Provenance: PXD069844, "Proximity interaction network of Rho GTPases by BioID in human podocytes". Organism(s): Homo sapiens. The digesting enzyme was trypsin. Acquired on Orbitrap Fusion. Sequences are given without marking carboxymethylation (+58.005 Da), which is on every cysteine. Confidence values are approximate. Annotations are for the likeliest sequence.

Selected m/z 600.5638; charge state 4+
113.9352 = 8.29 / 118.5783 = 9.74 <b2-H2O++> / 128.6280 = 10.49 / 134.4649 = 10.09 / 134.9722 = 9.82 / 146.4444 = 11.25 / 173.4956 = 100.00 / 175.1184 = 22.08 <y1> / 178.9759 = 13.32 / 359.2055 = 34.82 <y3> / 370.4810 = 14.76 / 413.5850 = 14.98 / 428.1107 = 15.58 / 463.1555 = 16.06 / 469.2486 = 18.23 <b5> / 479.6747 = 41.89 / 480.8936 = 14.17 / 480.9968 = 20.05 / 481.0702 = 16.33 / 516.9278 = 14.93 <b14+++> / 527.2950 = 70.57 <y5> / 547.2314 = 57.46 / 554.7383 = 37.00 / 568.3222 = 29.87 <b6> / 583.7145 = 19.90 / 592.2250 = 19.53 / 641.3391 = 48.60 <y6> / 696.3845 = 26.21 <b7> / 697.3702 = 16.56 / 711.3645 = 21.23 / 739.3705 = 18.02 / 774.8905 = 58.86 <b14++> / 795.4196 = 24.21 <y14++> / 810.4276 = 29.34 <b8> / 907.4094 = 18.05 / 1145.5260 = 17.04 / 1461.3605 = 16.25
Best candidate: RPAGSVQNPVYHNQPLNPAPSR - 90%
Modified residues: none; Formula: C104H163N35O31; Precursor error: +0.3 ppm; Measured neutral mass: 2398.226 Da; Order not shown by the fragments: R1-S5, P9-Q14, P15-L16, P18-A19, P20-S21